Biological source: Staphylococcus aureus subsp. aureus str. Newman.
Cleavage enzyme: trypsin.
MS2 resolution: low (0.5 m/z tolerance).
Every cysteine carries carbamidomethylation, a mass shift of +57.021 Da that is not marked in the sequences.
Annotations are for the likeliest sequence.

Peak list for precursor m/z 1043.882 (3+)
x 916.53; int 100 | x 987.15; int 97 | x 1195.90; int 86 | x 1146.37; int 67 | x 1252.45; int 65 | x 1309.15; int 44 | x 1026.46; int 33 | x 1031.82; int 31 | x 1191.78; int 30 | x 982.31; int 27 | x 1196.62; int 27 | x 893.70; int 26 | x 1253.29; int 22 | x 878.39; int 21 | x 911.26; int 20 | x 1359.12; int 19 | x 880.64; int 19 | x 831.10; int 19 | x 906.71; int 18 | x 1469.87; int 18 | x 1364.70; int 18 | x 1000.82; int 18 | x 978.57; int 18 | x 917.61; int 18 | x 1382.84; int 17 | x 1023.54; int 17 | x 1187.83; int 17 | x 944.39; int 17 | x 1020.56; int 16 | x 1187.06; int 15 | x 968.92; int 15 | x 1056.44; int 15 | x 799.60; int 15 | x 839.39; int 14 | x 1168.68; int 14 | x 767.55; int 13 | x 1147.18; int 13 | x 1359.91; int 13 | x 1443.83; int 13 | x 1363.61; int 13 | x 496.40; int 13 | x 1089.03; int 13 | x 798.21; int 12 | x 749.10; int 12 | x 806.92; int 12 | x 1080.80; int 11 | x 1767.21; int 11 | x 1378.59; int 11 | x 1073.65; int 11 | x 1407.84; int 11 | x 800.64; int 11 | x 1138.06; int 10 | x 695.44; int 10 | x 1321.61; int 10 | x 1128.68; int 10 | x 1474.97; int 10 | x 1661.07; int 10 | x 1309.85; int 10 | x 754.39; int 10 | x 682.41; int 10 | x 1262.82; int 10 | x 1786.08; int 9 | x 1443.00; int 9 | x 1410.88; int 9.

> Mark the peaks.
{"y8": 916.53, "y10 +FK": 1191.78, "y11 +A": 1262.82, "y12 +T": 1363.61, "y15 +PTV": 1661.07, "y15²⁺": 831.10, "y19²⁺": 1031.82, "y20²⁺ +D": 1089.03, "y21²⁺ +N": 1146.37, "y22²⁺ +V": 1195.90, "y23²⁺ +L": 1252.45, "y24²⁺ +L": 1309.15, "y25³⁺ +T": 906.71, "y26³⁺ +L": 944.39, "y28³⁺ +LD": 1020.56, "b11": 1196.62, "b13 +DA": 1382.84, "b14 +S": 1469.87, "b26²⁺": 1378.59, "b27²⁺ +E": 1443.00, "b5-H2O": 496.40, "y8 13C": 917.61}

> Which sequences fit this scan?
ALDLTLLVNDKDASPTVTAFKPNTNDEVK - 0.99

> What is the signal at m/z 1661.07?
The annotation at m/z 1661.07 is y15, which stands for the last 15 residues (PTVTAFKPNTNDEVK), charge 1+.

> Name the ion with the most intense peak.
The ion observed at m/z 916.53 is y8. It represents the last 8 residues (PNTNDEVK), charge 1+.

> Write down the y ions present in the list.
y8, y10, y11, y12, y15, y19, y20, y21, y22, y23, y24, y25, y26 and y28.